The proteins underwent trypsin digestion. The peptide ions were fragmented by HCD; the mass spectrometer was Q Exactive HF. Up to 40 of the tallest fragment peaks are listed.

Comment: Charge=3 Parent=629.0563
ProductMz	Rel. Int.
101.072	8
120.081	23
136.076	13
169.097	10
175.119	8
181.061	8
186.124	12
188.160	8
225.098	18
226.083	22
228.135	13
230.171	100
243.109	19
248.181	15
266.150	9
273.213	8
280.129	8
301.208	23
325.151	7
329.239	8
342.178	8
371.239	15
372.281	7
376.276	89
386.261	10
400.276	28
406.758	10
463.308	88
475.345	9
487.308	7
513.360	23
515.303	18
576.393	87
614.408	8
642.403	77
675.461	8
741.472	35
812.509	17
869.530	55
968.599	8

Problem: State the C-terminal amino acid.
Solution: The residue is lysine (K).

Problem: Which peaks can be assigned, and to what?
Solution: cleaved tag 230.171, y(1) 376.276, y(2) 463.308, y(3) 576.393, b(4) 642.403, b(7) 869.530, b(5) 741.472, b(2) 400.276, b(3) 513.360, b(1) 301.208, int(QN) 243.109, b(6) 812.509, int(VQ) 228.135, int(VQN) 342.178, imm. Q 101.072, a(4) 614.408, a(1) 273.213, b(8) 968.599, y(4) 675.461, a(2) 372.281

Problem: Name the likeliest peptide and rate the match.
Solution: [+229.1629]-AVLEVAGVQNVLSK[+229.1629], probability 99%

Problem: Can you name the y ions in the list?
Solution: y1, y2, y3 and y4.

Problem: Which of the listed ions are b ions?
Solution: b1, b2, b3, b4, b5, b6, b7 and b8.

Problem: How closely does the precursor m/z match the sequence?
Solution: The calculated value is m/z 629.0556, and the resulting error is +1.1 ppm.